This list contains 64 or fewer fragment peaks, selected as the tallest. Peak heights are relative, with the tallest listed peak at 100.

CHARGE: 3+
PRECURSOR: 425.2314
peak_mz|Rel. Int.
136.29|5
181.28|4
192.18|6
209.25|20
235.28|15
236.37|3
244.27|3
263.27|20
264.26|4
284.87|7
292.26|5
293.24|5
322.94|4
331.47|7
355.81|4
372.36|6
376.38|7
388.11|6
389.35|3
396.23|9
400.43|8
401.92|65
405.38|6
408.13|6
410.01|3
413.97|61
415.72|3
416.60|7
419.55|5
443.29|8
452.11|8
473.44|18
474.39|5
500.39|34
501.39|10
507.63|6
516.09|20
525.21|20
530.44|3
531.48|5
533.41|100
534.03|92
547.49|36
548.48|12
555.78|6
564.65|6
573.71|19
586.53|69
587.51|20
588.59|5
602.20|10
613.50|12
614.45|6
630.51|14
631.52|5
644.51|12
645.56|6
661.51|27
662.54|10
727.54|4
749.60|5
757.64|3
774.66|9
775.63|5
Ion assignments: y2 at 244.27, y3 at 400.43, y4 at 547.49, y5 at 661.51, y5^2+ at 331.47, y6 at 774.66, y8^2+ at 533.41, y9^2+ at 602.20, y9^3+ at 401.92, b2 at 209.25, b3 at 372.36, b4 at 500.39, b5 at 613.50, b6 at 727.54, b8^2+ at 516.09, y4-NH3 at 530.44, y5-NH3 at 644.51, a2 at 181.28, imm(Y) at 136.29, b4 isotope at 501.39, y4 isotope at 548.48, b5 isotope at 614.45, y5-NH3 isotope at 645.56, y5 isotope at 662.54, y6 isotope at 775.63
Ranked matches:
- AHYQLNFRPK: confident, 99%
Theoretical neutral mass: 1272.6727 Da
Precursor error: -0.3 ppm
Matched intensity: 46%
Bonds covered: 8 of 9
Neutral mass: 1272.672 Da
Residues the ladder does not order: P9-K10

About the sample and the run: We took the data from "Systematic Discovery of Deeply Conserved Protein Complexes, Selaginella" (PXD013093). Source organism: Selaginella moellendorffii. Experimental condition: run type: fraction series; material: green tissue; extract: native protein extract, size exclusion chromatography; fraction: SEC fraction 26. Enzyme used for proteolysis: trypsin. The measurements were made on Orbitrap Fusion Lumos. Fragment m/z values are accurate only to about 0.5.